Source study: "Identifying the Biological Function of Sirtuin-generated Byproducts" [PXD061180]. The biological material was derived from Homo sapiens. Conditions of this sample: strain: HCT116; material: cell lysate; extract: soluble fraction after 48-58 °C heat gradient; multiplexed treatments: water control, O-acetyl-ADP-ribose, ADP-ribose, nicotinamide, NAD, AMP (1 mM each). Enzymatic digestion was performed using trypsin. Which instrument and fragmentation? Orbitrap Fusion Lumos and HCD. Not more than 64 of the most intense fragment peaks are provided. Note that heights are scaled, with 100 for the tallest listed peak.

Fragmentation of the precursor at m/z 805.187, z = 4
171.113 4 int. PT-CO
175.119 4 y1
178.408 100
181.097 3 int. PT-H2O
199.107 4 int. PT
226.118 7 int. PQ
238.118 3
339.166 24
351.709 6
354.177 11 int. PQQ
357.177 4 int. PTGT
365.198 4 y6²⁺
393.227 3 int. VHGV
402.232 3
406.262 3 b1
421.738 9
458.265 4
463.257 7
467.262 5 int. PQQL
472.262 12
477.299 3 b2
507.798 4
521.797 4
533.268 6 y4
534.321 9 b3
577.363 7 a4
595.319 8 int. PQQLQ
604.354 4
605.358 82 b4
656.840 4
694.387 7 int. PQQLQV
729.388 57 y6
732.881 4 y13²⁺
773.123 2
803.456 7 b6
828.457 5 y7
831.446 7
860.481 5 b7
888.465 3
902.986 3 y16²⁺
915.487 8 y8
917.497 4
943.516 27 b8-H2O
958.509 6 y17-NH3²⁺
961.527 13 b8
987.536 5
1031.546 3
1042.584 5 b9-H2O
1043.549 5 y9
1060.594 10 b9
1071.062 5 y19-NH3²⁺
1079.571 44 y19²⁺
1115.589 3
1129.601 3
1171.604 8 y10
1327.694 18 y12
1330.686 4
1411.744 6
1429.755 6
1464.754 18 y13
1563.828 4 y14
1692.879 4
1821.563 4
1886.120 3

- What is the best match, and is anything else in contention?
  (+304.21)-TAGAPTGTVPQQLQVHGVQQSVPVTQER
Confidence in the match: very high, 99%

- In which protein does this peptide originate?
  MHC class II regulatory factor RFX1 (RFX1, P22670), residues 220 to 247.

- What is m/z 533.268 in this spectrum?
  Assignment for m/z 533.268: y4, i.e. the last 4 residues (TQER), charge 1+.

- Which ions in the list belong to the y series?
  y1, y4, y6, y7, y8, y9, y10, y12, y13, y14, y16 and y19.